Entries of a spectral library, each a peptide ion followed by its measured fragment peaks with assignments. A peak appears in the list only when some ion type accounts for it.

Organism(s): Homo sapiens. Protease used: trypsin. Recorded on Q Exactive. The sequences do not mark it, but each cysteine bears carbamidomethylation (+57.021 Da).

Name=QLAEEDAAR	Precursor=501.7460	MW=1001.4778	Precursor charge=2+
质荷比,相对强度,归属
112.087,2,R-NH3 immonium
143.082,2,int(AA)
158.093,5,y1-NH3
173.092,5,int(AE-CO)
175.119,24,y1
187.071,2,int(DA)
201.087,12,int(AE)
214.156,23,a2
224.139,12,b2-H2O
225.124,4,b2-NH3
229.130,3,y2-NH3
242.150,6,b2
246.156,4,y2
295.178,4,b3-H2O
296.161,4,b3-NH3
313.189,3,b3
317.194,28,y3
424.220,3,b4-H2O
432.220,21,y4
543.253,4,y5-H2O
561.262,44,y5
668.288,4,b6-H2O
672.294,15,y6-H2O
690.305,34,y6
743.338,3,y7-H2O
761.343,100,y7
$$$$
Conf.: 99%

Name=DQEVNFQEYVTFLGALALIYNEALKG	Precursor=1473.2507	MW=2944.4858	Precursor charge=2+
质荷比,相对强度,归属
204.134,13,y2
227.066,5,b2-NH3
244.093,28,b2
258.108,10,int(QE)
278.114,5,int(YN)
315.131,9,int(NEA)
356.110,7,b3-NH3
357.176,5,int(QEV)
373.135,42,b3
388.254,9,y4
390.177,7,int(NFQ)
421.172,7,int(QEY)
455.180,5,b4-NH3
472.206,23,b4
478.192,9,int(YNEA)
517.299,5,y5
519.220,9,int(NFQE)
568.238,5,b5-H2O
569.220,13,b5-NH3
586.248,11,b5
631.342,21,y6
716.289,12,b6-NH3
733.314,40,b6
776.394,5,y7-H2O
794.405,81,y7
844.346,7,b7-NH3
861.380,5,b7
907.490,39,y8
973.400,6,b8-NH3
990.411,16,b8
1020.576,35,y9
1091.609,52,y10
1136.461,11,b9-NH3
1153.474,13,b9
1204.699,27,y11
1235.528,9,b10-NH3
1252.555,12,b10
1275.724,23,y12
1332.754,100,y13
1445.834,54,y14
1592.900,32,y15
1693.950,91,y16
1793.007,10,y17
1956.092,13,y18
2085.147,6,y19
$$$$
Conf.: 99%

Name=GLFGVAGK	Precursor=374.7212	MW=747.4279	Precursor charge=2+
质荷比,相对强度,归属
84.081,8,K-NH3 immonium
86.097,44,L/I immonium
120.081,72,F immonium
129.103,10,y1-H2O
130.087,4,y1-NH3
143.118,100,a2
147.113,12,y1
157.097,3,int(GV)
171.113,16,b2
186.124,3,y2-H2O
204.135,20,y2
205.098,4,int(FG)
257.161,2,y3-H2O
275.171,33,y3
289.669,3,y6++
304.165,12,int(FGV)
431.262,40,y5
578.329,68,y6
$$$$
Conf.: 95%